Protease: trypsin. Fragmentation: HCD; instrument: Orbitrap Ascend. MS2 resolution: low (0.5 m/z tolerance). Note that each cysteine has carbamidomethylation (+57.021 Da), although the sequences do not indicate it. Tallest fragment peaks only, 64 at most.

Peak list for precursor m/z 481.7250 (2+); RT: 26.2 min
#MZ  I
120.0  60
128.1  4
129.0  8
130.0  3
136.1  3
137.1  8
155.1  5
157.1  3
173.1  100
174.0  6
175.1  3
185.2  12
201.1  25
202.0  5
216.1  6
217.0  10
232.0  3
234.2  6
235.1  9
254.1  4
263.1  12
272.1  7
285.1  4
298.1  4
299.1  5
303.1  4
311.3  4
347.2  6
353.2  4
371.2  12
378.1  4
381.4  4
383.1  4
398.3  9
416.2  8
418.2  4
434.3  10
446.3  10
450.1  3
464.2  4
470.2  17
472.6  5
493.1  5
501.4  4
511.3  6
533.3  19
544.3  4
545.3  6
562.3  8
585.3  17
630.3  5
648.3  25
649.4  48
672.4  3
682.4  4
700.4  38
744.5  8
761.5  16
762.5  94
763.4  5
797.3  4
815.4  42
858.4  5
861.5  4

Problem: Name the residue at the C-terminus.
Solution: Arginine [R].

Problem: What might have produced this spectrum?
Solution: FDDDVVSR(+10) (prob. 99%)

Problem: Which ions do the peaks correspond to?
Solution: 185.2 -> y(1), 371.2 -> y(3), 470.2 -> y(4), 585.3 -> y(5), 700.4 -> y(6), 815.4 -> y(7), 263.1 -> b(2), 378.1 -> b(3), 493.1 -> b(4), 254.1 -> y(2)-18, 353.2 -> y(3)-18, 682.4 -> y(6)-18, 797.3 -> y(7)-18, 235.1 -> a(2)

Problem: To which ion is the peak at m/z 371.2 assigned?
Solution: Assignment for m/z 371.2: y(3), i.e. the last 3 residues (VSR), charge 1+.

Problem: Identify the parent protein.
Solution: Ubiquitin carboxyl-terminal hydrolase 7 (USP7, Q93009), residues 480 to 487.

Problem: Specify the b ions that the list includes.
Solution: b2, b3 and b4.

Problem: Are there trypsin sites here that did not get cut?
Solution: No missed cleavages.